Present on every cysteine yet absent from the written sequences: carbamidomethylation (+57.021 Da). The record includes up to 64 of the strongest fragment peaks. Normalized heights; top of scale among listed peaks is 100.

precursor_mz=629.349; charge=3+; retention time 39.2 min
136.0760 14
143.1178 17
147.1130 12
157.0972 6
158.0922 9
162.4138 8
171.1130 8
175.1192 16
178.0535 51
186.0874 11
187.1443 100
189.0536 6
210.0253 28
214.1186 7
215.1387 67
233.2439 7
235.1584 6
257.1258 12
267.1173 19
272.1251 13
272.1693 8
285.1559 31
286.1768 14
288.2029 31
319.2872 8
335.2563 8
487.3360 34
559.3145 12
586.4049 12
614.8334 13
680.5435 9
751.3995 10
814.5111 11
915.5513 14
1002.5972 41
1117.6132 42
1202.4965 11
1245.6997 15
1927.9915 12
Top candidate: TLAVNAAQDSTDLVAKLR [very strong, 99%]
Modifications: none
Molecular formula: C80H140N24O28
Backbone bonds with an ion: 11 of 17
Observed mass: 1885.025 Da
Stretches of unproven order: T1-L2, N5-Q8, D12-L13, A15-K16
Assigned peaks:
136.0760 14 unassigned
143.1178 17 int. AV-28
147.1130 12 unassigned
157.0972 6 unassigned
158.0922 9 y1-17
162.4138 8 unassigned
171.1130 8 int. AV
175.1192 16 y1
178.0535 51 unassigned
186.0874 11 int. NA
187.1443 100 a2
189.0536 6 unassigned
210.0253 28 unassigned
214.1186 7 int. VN
215.1387 67 b2
233.2439 7 unassigned
235.1584 6 unassigned
257.1258 12 int. NAA
267.1173 19 unassigned
272.1251 13 unassigned
272.1693 8 unassigned
285.1559 31 int. AVN
286.1768 14 b3
288.2029 31 y2
319.2872 8 unassigned
335.2563 8 unassigned
487.3360 34 y4
559.3145 12 y10^2+
586.4049 12 y5
614.8334 13 y11-17^2+
680.5435 9 unassigned
751.3995 10 y14^2+
814.5111 11 y7
915.5513 14 y8
1002.5972 41 y9
1117.6132 42 y10
1202.4965 11 unassigned
1245.6997 15 unassigned
1927.9915 12 unassigned

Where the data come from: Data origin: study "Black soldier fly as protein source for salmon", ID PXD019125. Species sampled: Salmo salar. Conditions of this sample: material: skin mucus; time: 7 weeks of feeding. Protease for the digest: trypsin. For these measurements the instrument was Q Exactive and fragmentation was done by HCD.